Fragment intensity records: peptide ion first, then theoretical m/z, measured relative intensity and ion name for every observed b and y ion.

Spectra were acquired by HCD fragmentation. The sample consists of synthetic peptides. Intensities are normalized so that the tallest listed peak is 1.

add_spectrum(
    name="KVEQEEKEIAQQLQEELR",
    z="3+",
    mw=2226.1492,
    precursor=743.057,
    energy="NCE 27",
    m_z=np.array([175.119, 228.171, 288.203, 337.677, 357.213, 394.219, 417.246, 436.230, 458.248, 485.272, 500.751, 522.278, 546.288, 557.293, 557.796, 592.812, 614.314, 656.841, 674.347, 678.859, 720.870, 777.412, 787.431, 807.428, 841.441, 871.452, 871.950, 905.963, 915.489, 935.979, 970.484, 1000.495, 1000.500, 1027.026, 1043.548, 1050.034, 1113.579, 1114.585, 1184.616, 1227.669, 1312.674, 1356.712, 1440.733, 1484.807]),
    I=np.array([0.24, 0.19, 0.56, 0.02, 0.20, 0.04, 0.22, 0.01, 0.08, 0.06, 0.28, 0.14, 0.45, 0.38, 0.29, 0.33, 0.17, 0.33, 1.00, 0.02, 0.48, 0.32, 0.99, 0.14, 0.13, 0.13, 0.11, 0.08, 0.71, 0.16, 0.18, 0.73, 0.73, 0.05, 0.47, 0.43, 0.13, 0.57, 0.14, 0.09, 0.07, 0.07, 0.01, 0.02]),
    ion=["y1", "b2", "y2", "y5^2", "b3", "y6^2", "y3", "b7^2", "y7^2", "b4", "b8^2", "y8^2", "y4", "b9^2", "y9^2", "b10^2", "b5", "b11^2", "y5", "y11^2", "b12^2", "b13^2", "y6", "y13^2", "b14^2", "b7", "y14^2", "b15^2", "y7", "y15^2", "b16^2", "b8", "y16^2", "b17^2", "y8", "y17^2", "b9", "y9", "b10", "y10", "b11", "y11", "b12", "y12"]
)

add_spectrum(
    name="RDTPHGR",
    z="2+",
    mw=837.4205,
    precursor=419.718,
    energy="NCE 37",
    m_z=np.array([175.119, 232.140, 233.630, 272.135, 304.151, 332.662, 369.199, 373.183, 466.252, 470.236, 567.300, 607.295, 664.316, 682.327]),
    I=np.array([1.00, 0.15, 0.04, 0.31, 0.18, 0.12, 0.09, 0.31, 0.38, 0.04, 0.42, 0.10, 0.13, 0.29]),
    ion=["y1", "y2", "y4^2", "b2", "b5^2", "b6^2", "y3", "b3", "y4", "b4", "y5", "b5", "b6", "y6"]
)

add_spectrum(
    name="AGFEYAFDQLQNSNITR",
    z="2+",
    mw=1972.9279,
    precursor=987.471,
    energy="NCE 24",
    m_z=np.array([175.119, 276.134, 276.167, 389.251, 405.177, 503.294, 568.240, 590.326, 639.277, 704.369, 785.386, 786.346, 832.427, 849.908, 901.373, 923.442, 945.511, 1029.431, 1073.570, 1142.515, 1188.597, 1270.574, 1335.665, 1384.617, 1406.702, 1471.649, 1569.766, 1698.776, 1799.823]),
    I=np.array([0.23, 0.12, 0.43, 0.14, 0.28, 0.22, 0.35, 0.34, 0.55, 0.69, 0.24, 0.37, 0.79, 0.10, 0.26, 0.14, 0.56, 0.21, 0.37, 0.40, 0.86, 0.13, 1.00, 0.08, 0.75, 0.15, 0.39, 0.09, 0.07]),
    ion=["y1", "b3", "y2", "y3", "b4", "y4", "b5", "y5", "b6", "y6", "y13^2", "b7", "y7", "y14^2", "b8", "y15^2", "y8", "b9", "y9", "b10", "y10", "b11", "y11", "b12", "y12", "b13", "y13", "b15", "b16"]
)